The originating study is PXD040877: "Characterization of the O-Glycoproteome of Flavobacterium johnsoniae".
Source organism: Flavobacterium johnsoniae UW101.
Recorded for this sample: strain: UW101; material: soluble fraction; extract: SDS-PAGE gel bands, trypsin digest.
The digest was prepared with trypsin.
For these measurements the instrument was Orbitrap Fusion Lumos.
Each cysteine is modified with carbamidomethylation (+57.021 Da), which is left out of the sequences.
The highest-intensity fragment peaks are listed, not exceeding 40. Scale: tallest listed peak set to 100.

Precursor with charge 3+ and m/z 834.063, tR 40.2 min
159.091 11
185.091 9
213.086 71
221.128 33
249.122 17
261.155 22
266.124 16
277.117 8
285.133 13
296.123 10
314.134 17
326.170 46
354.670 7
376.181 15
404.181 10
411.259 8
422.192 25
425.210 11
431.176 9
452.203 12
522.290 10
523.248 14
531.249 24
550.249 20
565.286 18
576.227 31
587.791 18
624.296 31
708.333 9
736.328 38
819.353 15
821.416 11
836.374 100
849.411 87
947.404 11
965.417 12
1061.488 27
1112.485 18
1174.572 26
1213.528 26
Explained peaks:
159.091 W immonium
185.091 internal PD-CO
213.086 internal PD
221.128 internal TF-CO
249.122 internal TF
261.155 y2
266.124 internal HQ
277.117 internal FE
285.133 b2
296.123 internal PDT-H2O
314.134 internal PDT
326.170 internal LPD
376.181 y3
404.181 b3-H2O
422.192 b3
425.210 b6(2+)
452.203 internal HQW
523.248 y4
531.249 b8(2+)
550.249 b4
565.286 internal HQWL
576.227 internal PDTFD
587.791 b9(2+)
624.296 y5
708.333 a5
736.328 b5
819.353 y7-NH3
821.416 a6
836.374 y7
849.411 b6
947.404 y8-H2O
965.417 y8
1061.488 b8
1112.485 y9
1174.572 b9
1213.528 y10
Likeliest peptide: FHHQWLPDLITFEPDTFDNK
Confidence: confident
Modified residues: none
Backbone bonds with an ion: 15 of 19
Protein: Glutathione hydrolase proenzyme (Fjoh_4506, A5FBB1)
Measured neutral mass: 2499.167 Da
Order taken from the database: F1-H2, P7-D8, P14-D15, N19-K20